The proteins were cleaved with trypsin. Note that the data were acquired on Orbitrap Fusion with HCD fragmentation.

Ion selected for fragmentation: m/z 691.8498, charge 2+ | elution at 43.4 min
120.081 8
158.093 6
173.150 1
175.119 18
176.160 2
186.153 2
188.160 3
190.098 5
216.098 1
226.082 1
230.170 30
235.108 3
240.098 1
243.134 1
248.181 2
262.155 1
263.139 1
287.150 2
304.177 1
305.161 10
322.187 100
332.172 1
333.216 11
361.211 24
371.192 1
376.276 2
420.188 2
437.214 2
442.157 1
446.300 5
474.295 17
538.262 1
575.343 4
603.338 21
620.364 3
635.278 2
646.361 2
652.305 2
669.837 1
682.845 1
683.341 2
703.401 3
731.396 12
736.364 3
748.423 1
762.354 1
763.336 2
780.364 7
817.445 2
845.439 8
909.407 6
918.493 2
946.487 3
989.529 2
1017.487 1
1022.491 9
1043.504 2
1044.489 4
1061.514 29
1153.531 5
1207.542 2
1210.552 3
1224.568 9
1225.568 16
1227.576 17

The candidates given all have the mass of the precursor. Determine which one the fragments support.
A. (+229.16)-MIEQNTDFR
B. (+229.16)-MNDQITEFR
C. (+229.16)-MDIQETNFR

Answer: A

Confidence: confident, 99%
Fragment annotation: 175.119 y1 | 322.187 y2 | 437.214 y3 | 538.262 y4 | 652.305 y5 | 780.364 y6 | 909.407 y7 | 1022.491 y8 | 361.211 b1 | 474.295 b2 | 603.338 b3 | 731.396 b4 | 845.439 b5 | 946.487 b6 | 1061.514 b7 | 158.093 y1-NH3 | 304.177 y2-H2O | 305.161 y2-NH3 | 420.188 y3-NH3 | 635.278 y5-NH3 | 762.354 y6-H2O | 763.336 y6-NH3 | 1043.504 b7-H2O | 1044.489 b7-NH3 | 333.216 a1 | 446.300 a2 | 575.343 a3 | 703.401 a4 | 817.445 a5 | 918.493 a6 | 682.845 precursor-H2O++ | 683.341 precursor-NH3++ | 216.098 internal-NT | 243.134 internal-IE | 371.192 internal-IEQ | 120.081 imm(F) | 230.170 intact tag